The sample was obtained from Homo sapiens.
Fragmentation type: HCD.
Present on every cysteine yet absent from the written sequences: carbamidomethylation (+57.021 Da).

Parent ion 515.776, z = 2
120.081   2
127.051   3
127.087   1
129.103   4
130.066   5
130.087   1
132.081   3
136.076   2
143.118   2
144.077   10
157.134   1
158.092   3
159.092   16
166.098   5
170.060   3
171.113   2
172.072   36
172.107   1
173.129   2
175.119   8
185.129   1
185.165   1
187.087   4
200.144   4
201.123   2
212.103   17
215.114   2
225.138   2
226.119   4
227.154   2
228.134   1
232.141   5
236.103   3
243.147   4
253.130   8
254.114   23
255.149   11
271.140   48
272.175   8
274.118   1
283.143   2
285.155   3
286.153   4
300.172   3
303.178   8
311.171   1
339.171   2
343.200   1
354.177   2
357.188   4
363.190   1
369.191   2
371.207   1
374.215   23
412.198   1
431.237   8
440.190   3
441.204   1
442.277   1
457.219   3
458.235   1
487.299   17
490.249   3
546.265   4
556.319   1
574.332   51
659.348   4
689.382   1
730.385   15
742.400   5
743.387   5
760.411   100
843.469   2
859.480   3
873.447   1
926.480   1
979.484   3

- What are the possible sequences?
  {"NGVWSIAAGR": 0.99}

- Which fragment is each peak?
  a2 144.077; internal IA-CO 157.134; y1-NH3 158.092; imm. W 159.092; b2 172.072; internal SI-CO 173.129; y1 175.119; internal IA 185.129; internal SI 201.123; y2-NH3 215.114; y2 232.141; a3 243.147; b3-H2O 253.130; b3-NH3 254.114; b3 271.140; internal WS 274.118; y3-NH3 286.153; y3 303.178; internal SIAA 343.200; y4-NH3 357.188; y4 374.215; b4-NH3 440.190; b4 457.219; y5 487.299; y6-H2O 556.319; y6 574.332; y7-H2O 742.400; y7-NH3 743.387; y7 760.411; y8 859.480

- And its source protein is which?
  Alsin (ALS2, Q96Q42), residues 610 to 619.

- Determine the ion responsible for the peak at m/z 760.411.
  m/z 760.411 represents y7, namely the last 7 residues (WSIAAGR), charge 1+.

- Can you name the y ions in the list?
  y1, y2, y3, y4, y5, y6, y7 and y8.